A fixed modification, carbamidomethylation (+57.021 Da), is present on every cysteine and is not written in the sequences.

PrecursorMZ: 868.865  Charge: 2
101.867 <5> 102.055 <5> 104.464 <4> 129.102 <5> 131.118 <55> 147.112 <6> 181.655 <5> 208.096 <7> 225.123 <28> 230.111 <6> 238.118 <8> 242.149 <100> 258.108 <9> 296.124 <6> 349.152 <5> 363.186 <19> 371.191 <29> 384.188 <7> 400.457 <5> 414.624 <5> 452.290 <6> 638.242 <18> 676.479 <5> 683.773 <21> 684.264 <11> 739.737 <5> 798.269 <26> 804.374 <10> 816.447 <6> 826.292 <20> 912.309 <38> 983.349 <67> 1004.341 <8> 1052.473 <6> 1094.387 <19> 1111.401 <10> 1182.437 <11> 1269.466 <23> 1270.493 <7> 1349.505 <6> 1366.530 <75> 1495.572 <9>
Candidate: LQEPSAQANCCDSEK, near certain
Theoretical neutral mass: 1735.7141 Da; Intensity explained: 74%; Cleavages seen: 11 of 14; Source protein: EMILIN-2 (EMILIN2, Q9BXX0); Organism: Homo sapiens; Measured neutral mass: 1735.715 Da; Stretches of unproven order: L1-Q2, C11-D12, S13-E14
Peak annotations:
101.867 <5>[unknown] 102.055 <5>[E immonium] 104.464 <4>[unknown] 129.102 <5>[y(1)-H2O] 131.118 <55>[unknown] 147.112 <6>[y(1)] 181.655 <5>[unknown] 208.096 <7>[unknown] 225.123 <28>[b(2)-NH3] 230.111 <6>[QE-CO internal] 238.118 <8>[unknown] 242.149 <100>[b(2)] 258.108 <9>[QE internal] 296.124 <6>[unknown] 349.152 <5>[unknown] 363.186 <19>[y(3)] 371.191 <29>[b(3)] 384.188 <7>[PSAQ internal] 400.457 <5>[unknown] 414.624 <5>[unknown] 452.290 <6>[unknown] 638.242 <18>[y(5)] 676.479 <5>[unknown] 683.773 <21>[y(12)^2+] 684.264 <11>[unknown] 739.737 <5>[unknown] 798.269 <26>[y(6)] 804.374 <10>[unknown] 816.447 <6>[unknown] 826.292 <20>[unknown] 912.309 <38>[y(7)] 983.349 <67>[y(8)] 1004.341 <8>[unknown] 1052.473 <6>[unknown] 1094.387 <19>[y(9)-NH3] 1111.401 <10>[y(9)] 1182.437 <11>[y(10)] 1269.466 <23>[y(11)] 1270.493 <7>[unknown] 1349.505 <6>[y(12)-NH3] 1366.530 <75>[y(12)] 1495.572 <9>[y(13)]

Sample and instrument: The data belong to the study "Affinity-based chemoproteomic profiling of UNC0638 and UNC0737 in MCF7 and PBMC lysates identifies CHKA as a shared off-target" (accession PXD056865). The sample originates from Homo sapiens. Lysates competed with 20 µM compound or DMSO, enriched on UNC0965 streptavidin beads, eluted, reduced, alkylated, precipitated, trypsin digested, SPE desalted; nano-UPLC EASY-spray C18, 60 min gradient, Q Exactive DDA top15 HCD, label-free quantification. Sample conditions: strain: peripheral blood mononuclear cells; material: whole cell lysate; extract: affinity pull-down on immobilised UNC0965 (biotinylated UNC0638). Proteins were digested with trypsin. The instrument was Q Exactive. The peak lists were processed by MaxQuant, which moves fragments of known charge to their 1+ m/z.